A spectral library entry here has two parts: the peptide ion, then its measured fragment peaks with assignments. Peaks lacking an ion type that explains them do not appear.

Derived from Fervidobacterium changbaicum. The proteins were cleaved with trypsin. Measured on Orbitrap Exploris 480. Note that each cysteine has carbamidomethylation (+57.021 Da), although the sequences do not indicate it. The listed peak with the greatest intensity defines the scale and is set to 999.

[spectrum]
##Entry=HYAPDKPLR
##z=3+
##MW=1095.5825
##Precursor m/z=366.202
136.076|336 = immonium Y
175.119|724 = y1
193.131|240 = y3(2+)
273.134|320 = a2
288.202|244 = y2
301.128|529 = b2
354.156|407 = b3-H2O
363.218|137 = y6(2+)
372.167|271 = b3
385.257|999 = y3
513.345|184 = y4
P(correct): 99%

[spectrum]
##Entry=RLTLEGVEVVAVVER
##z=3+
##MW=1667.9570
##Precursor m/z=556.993
175.120|218 = y1
403.230|227 = y3
502.296|329 = y4
573.335|966 = y5
613.371|162 = b5
670.391|444 = b6
672.406|577 = y6
741.460|157 = a7
769.457|287 = b7
898.498|999 = b8
997.564|336 = b9
P(correct): 99%

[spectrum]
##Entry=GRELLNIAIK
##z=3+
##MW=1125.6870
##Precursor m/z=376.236
129.102|879 = y1-H2O
130.086|408 = y1-NH3
147.113|886 = y1
157.133|262 = IA-CO internal
185.129|154 = IA internal
197.103|99 = b2-NH3
200.139|211 = LN-CO internal
214.129|74 = b2
228.134|325 = LN internal
242.188|97 = y2-H2O
260.196|374 = y2
299.171|244 = NIA internal
315.178|94 = a3
331.234|504 = y3
343.172|590 = b3
428.261|315 = a4
444.317|159 = y4
456.256|999 = b4
541.338|350 = y5-NH3
558.360|208 = y5
569.339|308 = b5
683.387|432 = b6
P(correct): 99%